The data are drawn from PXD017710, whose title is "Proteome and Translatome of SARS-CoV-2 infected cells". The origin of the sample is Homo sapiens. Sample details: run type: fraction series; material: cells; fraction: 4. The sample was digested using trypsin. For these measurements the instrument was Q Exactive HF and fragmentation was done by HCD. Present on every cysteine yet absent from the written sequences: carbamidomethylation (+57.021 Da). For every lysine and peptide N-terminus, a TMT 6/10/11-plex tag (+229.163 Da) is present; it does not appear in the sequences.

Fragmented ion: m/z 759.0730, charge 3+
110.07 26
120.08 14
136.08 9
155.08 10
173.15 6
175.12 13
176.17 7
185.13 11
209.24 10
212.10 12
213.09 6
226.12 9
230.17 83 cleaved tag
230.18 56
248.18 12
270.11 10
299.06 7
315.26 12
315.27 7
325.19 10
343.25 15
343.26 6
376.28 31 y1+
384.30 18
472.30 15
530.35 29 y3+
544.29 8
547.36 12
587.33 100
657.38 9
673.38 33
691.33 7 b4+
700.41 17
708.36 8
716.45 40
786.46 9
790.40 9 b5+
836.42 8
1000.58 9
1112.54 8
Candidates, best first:
#1 EACTVLGEGGDSGGLIPGK (60%)
#2 none of these (40%)
Neutral mass: 2274.197 Da